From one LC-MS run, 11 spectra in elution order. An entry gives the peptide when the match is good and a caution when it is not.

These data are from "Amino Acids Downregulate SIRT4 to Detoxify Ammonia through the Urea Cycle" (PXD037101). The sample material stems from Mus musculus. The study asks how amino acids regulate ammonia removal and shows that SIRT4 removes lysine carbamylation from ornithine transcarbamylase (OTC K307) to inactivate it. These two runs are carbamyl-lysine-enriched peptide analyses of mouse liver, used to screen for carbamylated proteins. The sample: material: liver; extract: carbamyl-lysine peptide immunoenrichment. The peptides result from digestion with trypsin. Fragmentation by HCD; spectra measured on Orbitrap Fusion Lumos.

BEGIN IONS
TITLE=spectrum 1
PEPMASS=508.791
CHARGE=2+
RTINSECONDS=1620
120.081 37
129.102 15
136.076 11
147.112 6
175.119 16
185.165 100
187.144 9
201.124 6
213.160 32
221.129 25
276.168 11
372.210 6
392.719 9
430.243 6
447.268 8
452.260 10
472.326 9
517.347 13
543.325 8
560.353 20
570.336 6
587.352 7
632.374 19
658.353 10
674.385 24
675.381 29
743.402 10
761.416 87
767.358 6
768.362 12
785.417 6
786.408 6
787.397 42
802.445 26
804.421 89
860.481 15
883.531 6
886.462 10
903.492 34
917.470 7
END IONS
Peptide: LVEDLK(+43.01)TR
Certainty: 90%
Order not fixed by the main ion series: none
What each peak is:
175.119	y1+
185.165	a2+
213.160	b2+
276.168	y2+
430.243	y3-NH3+
447.268	y3+
543.325	y4-NH3+
560.353	y4+
658.353	y5-NH3+
675.381	y5+
786.408	y6-H2O+
787.397	y6-NH3+
804.421	y6+
886.462	y7-NH3+
903.492	y7+

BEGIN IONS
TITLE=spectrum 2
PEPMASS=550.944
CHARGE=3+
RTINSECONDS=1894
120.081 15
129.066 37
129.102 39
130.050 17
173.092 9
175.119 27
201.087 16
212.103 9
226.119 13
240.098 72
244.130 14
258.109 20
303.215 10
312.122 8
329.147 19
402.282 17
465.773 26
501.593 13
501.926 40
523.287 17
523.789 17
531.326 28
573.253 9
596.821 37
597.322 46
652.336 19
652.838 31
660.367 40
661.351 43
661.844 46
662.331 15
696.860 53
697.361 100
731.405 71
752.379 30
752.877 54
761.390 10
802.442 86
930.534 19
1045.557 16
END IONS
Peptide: (+43.01)-SQAEFDKAAEEVKR
Certainty: 85%
Alternatives: none of these (prob. 15%)
Order not fixed by the main ion series: S1-Q2, A3-E4
What each peak is:
120.081	immonium F
173.092	int AE-CO
175.119	y1+
201.087	int AE
244.130	int DK
303.215	y2+
329.147	int QAE
402.282	y3+
465.773	y8++
523.287	y9++
523.789	y9++ M+1
531.326	y4+
596.821	y10++
597.322	y10++ M+1
652.336	y11-H2O++
660.367	y5+
696.860	y12++
731.405	y6+
752.379	y13-NH3++
752.877	y13-NH3++ M+1
802.442	y7+
930.534	y8+
1045.557	y9+

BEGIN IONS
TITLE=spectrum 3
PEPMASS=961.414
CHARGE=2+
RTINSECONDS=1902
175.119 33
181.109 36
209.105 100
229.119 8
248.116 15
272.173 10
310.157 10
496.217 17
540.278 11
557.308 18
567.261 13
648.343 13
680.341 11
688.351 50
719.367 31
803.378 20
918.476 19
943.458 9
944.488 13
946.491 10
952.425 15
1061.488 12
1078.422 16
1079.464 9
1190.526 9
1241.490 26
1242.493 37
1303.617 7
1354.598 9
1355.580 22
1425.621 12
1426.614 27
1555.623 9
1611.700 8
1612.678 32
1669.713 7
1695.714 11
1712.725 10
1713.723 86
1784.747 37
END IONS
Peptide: HATGEAIYC(+57.02)DDMPAVDR via the M+1 peak
Certainty: 99%
Order not fixed by the main ion series: H1-A2, G4-E5, C9-D10, P13-D16
What each peak is:
175.119	y1+
181.109	a2+
209.105	b2+
310.157	b3+
496.217	b5+
540.278	y5-NH3+
557.308	y5+
567.261	b6+
680.341	b7+
688.351	y6+
803.378	y7+
952.425	p-NH3++
1078.422	y9+
1241.490	y10+
1242.493	y10+ M+1
1354.598	y11+
1425.621	y12+
1426.614	y12+ M+1
1611.700	y14+
1695.714	y15-NH3+
1712.725	y15+
1713.723	y15+ M+1

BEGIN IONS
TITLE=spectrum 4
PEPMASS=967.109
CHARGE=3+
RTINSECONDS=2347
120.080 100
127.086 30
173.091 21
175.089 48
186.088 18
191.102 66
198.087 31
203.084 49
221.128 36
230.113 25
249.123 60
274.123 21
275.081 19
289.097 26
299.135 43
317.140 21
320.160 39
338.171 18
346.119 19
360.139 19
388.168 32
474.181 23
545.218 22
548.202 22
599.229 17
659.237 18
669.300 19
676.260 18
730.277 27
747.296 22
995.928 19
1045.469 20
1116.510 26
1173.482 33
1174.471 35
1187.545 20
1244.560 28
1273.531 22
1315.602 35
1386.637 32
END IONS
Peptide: AMANC(+57.02)QAAQGQYVHTGSSGAAATQSLFTA
Certainty: 90%
Specificity: one end was not made by the enzyme | Order not fixed by the main ion series: A1-M2, A8-A20, A21-L26, T28-A29
What each peak is:
120.080	immonium F
173.091	y2-H2O+
175.089	a2+
186.088	int AN
191.102	y2+
203.084	b2+
221.128	int FT-CO
230.113	int TQ
249.123	int FT
274.123	b3+
275.081	int NC(+57.02)
289.097	int C(+57.02)Q
320.160	y3-H2O+
338.171	y3+
346.119	int ANC(+57.02)
388.168	b4+
474.181	int ANC(+57.02)Q
548.202	b5+
659.237	b6-NH3+
676.260	b6+
730.277	b7-NH3+
747.296	b7+
995.928	b20++

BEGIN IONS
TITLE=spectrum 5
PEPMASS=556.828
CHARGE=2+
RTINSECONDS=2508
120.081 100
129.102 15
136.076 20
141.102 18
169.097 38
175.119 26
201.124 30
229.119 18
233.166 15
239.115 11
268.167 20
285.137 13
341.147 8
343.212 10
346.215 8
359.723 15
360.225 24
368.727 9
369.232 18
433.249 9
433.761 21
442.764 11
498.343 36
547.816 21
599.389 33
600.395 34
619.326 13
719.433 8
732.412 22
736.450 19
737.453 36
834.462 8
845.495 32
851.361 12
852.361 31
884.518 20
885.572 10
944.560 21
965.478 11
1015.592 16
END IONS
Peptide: PAVLLC(+57.02)LAAGK
Certainty: 99%
Order not fixed by the main ion series: C6-L7, A8-K11
What each peak is:
129.102	y1-H2O+
141.102	a2+
169.097	b2+
268.167	b3+
346.215	y4+
619.326	y6+
732.412	y7+
845.495	y8+
944.560	y9+
1015.592	y10+

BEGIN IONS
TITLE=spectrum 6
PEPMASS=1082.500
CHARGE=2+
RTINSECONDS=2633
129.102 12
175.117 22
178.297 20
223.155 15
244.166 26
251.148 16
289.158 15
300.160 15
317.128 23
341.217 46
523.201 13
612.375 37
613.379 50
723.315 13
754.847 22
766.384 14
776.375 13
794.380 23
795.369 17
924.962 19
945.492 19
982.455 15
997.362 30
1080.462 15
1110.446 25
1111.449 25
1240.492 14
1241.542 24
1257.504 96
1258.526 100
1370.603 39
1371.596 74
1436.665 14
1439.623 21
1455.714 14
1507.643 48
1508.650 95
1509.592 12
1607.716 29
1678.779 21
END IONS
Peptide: SNN(+0.98)GLAVHIFLC(+57.02)NSSMENR
Certainty: 60%
Alternatives: SN(+0.98)NGLAVHIFLC(+57.02)NSSMENR (prob. 15%); none of these (prob. 25%)
The site of the modification is ambiguous.
What each peak is (top candidate):
175.117	y1+
289.158	y2+
723.315	y6+
776.375	b8-H2O+
794.380	b8+
795.369	y13-NH3++
997.362	y8+
1110.446	y9+
1111.449	y9+ M+1
1240.492	y10-NH3+
1257.504	y10+
1370.603	y11+
1507.643	y12+

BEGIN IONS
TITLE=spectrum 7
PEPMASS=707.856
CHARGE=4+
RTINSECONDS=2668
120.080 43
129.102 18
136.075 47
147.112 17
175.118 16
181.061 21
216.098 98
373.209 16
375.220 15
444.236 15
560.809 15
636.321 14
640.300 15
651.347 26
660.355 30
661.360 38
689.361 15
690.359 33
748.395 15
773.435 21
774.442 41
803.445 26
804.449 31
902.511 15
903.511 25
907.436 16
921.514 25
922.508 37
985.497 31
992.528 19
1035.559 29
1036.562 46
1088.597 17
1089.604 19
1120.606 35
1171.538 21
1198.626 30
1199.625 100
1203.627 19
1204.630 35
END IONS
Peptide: HEGMK(+57.02)VFVPTGYSAFPSEILHAPEK
Certainty: 30%
Alternatives: none of these (prob. 70%)
What each peak is:
120.080	immonium F
129.102	y1-H2O+
136.075	immonium Y
147.112	y1+
373.209	y3+
560.809	y10++
640.300	b5+
985.497	b8+
1120.606	y10+

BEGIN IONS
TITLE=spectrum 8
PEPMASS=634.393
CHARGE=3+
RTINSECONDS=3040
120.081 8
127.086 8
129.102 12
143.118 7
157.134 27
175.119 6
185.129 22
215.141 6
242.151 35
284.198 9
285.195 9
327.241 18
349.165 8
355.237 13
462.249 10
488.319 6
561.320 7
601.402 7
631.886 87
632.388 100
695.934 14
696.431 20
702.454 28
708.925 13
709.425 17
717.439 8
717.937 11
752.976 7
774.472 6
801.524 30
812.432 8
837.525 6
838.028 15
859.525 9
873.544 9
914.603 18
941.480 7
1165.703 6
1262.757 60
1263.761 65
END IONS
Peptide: LAGLLK(+43.01)PGGHLVTLVTLR
Certainty: 85%
Alternatives: none of these (prob. 15%)
Order not fixed by the main ion series: L1-A2, G8-H10, V15-L17
What each peak is:
157.134	a2+
175.119	y1+
185.129	b2+
215.141	int TL
242.151	b3+
284.198	int GLL
285.195	int LK(+43.01)
327.241	a4+
349.165	int PGGH
355.237	b4+
462.249	int PGGHL
488.319	y4+
601.402	y5+
631.886	y12++
632.388	y12++ M+1
702.454	y6+
708.925	y13-NH3++
709.425	y13-NH3++ M+1
717.439	y13++
717.937	y13++ M+1
801.524	y7+
914.603	y8+
1165.703	y11+
1262.757	y12+
1263.761	y12+ M+1

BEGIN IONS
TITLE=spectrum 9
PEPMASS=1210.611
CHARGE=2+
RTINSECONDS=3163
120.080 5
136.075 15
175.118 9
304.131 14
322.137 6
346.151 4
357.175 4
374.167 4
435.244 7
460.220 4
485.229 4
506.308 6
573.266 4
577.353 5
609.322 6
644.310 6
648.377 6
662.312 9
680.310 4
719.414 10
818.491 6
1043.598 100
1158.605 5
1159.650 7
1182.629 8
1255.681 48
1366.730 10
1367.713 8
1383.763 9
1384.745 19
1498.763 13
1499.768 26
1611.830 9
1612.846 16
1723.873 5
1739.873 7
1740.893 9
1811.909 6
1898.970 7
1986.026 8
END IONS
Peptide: ASYISSAQLDQ(+0.98)PDPGAVAAAAIFR
Certainty: 95%
Order not fixed by the main ion series: A1-Y3, P14-A16, A21-F23
What each peak is:
120.080	immonium F
136.075	immonium Y
175.118	y1+
304.131	b3-H2O+
322.137	b3+
357.175	int QLD
374.167	int SSAQ
506.308	y4+
577.353	y5+
648.377	y6+
662.312	b7-H2O+
719.414	y7+
818.491	y8+
1043.598	y11+
1158.605	y12+
1255.681	y13+
1366.730	y14-H2O+
1367.713	y14-NH3+
1384.745	y14+
1499.768	y15+
1612.846	y16+
1723.873	y17-NH3+
1740.893	y17+
1811.909	y18+
1898.970	y19+
1986.026	y20+

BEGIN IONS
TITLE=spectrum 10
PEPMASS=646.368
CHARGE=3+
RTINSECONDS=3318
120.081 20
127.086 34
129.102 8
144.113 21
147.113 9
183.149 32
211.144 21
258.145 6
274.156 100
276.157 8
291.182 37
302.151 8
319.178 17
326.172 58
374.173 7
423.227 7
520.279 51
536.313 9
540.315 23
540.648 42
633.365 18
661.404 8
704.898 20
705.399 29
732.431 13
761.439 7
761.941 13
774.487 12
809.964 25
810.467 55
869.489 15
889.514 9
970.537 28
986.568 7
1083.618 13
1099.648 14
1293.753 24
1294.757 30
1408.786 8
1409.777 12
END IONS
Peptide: K(+43.01)FPLDPLITHVLPFEK
Certainty: 90%
Order not fixed by the main ion series: K1-F2, P6-L7
What each peak is:
120.081	immonium F
129.102	y1-H2O+
144.113	a1+
147.113	y1+
183.149	int PL-CO
211.144	int PL
258.145	y2-H2O+
276.157	y2+
291.182	a2+
302.151	b2-NH3+
319.178	b2+
326.172	int PLD
374.173	int PFE
423.227	y3+
520.279	y4+
536.313	int PLDPL
540.315	y14+++
540.648	y14+++ M+1
633.365	y5+
661.404	int PLITHV
704.898	y12++
705.399	y12++ M+1
732.431	y6+
761.439	y13++
809.964	y14++
869.489	y7+
970.537	y8+
1083.618	y9+
1293.753	y11+
1294.757	y11+ M+1
1408.786	y12+
1409.777	y12+ M+1

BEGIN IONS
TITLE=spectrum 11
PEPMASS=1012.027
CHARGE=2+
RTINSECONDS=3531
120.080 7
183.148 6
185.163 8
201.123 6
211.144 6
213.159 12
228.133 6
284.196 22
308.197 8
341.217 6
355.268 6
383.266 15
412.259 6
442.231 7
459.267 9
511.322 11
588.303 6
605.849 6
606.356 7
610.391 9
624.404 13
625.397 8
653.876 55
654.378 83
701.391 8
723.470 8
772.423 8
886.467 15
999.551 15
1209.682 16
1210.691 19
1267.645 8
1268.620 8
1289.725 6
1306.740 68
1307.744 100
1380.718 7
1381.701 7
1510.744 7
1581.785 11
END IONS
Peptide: no peptide assigned